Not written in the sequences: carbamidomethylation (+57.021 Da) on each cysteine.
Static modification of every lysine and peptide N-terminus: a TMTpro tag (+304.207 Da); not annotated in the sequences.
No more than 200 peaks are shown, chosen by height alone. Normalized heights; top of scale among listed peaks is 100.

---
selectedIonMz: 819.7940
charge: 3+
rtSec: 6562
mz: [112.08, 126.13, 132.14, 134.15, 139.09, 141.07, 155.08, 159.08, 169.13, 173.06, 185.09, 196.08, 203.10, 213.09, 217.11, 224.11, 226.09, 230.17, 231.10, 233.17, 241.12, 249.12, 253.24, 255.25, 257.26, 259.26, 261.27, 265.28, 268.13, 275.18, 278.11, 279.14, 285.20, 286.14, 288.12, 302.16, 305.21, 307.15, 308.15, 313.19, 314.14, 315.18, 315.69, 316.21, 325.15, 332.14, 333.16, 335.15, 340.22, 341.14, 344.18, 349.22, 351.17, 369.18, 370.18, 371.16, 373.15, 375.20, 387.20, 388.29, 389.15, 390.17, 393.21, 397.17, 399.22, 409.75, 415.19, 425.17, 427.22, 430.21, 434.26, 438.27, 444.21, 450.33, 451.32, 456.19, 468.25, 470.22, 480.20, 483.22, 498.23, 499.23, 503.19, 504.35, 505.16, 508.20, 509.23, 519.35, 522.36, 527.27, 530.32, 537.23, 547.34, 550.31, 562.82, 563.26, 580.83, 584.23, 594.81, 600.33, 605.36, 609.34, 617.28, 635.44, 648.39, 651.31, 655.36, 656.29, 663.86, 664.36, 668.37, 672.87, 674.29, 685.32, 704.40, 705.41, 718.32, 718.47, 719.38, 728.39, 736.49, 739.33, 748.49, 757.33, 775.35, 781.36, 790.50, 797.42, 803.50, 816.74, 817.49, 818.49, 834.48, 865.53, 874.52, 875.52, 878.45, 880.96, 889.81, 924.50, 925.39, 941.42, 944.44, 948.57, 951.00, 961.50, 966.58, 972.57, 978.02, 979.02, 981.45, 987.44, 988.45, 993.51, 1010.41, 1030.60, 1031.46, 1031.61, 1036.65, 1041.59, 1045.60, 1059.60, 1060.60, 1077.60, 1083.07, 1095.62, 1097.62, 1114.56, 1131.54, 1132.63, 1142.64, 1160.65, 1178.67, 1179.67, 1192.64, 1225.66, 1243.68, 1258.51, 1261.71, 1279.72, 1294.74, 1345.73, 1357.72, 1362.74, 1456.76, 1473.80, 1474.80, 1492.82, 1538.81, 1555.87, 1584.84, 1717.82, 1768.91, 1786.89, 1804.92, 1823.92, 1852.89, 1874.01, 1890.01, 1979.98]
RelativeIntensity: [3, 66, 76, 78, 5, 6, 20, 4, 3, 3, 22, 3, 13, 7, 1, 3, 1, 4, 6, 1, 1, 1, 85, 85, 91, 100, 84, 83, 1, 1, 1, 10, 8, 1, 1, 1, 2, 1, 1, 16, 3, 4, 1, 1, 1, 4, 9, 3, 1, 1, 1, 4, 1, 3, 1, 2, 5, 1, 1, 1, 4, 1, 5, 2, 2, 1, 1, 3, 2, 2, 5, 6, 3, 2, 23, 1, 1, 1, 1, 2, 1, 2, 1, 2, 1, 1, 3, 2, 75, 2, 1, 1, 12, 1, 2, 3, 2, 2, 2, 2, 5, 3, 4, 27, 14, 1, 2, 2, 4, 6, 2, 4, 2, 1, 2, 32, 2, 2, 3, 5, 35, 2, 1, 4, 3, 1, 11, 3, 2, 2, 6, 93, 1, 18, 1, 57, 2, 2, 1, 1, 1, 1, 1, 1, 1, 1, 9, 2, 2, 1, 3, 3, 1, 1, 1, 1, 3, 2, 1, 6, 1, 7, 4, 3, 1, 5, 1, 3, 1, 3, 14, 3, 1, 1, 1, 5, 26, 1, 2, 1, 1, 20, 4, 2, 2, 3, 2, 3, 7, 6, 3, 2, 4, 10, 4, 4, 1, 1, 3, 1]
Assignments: 126.13 [reporter] | 132.14 [reporter] | 134.15 [reporter] | 305.21 [intact tag] | 344.18 [int. ETI] | 434.26 [b1] | 451.32 [y1] | 504.35 [y2-18] | 519.35 [a2] | 522.36 [y2] | 547.34 [b2] | 617.28 [int. PSTTTE] | 635.44 [y3] | 648.39 [b3] | 705.41 [b4] | 718.47 [y4-18] | 736.49 [y4] | 865.53 [y5] | 875.52 [b6] | 948.57 [y6-18] | 966.58 [y6] | 972.57 [b7] | 1031.61 [a8] | 1041.59 [b8-18] | 1059.60 [b8] | 1060.60 [b8 iso1] | 1077.60 [y7-18] | 1095.62 [y7] | 1142.64 [b9-18] | 1160.65 [b9] | 1178.67 [y8-18] | 1179.67 [y8-18 iso1] | 1243.68 [b10-18] | 1261.71 [b10] | 1279.72 [y9-18] | 1362.74 [b11] | 1473.80 [b12-18] | 1474.80 [b12-18 iso1] | 1804.92 [b15-18]
Best candidate: EITGIGPSTTTETETIAK - 99%
Modifications: only the fixed ones
Theoretical neutral mass: 2456.3507 Da
Precursor mass error: +3.9 ppm
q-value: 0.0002
Observed mass: 2456.360 Da

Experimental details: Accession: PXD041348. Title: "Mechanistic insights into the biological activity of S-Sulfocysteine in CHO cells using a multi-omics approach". The sample derives from Cricetulus griseus. Sample conditions: run type: fraction series; strain: CHO-K1 GS; material: cells; extract: tryptic peptides, high pH reversed-phase fraction; fraction: fraction 2. The peptides come from proteins digested with trypsin. Mass spectrometer: timsTOF Pro.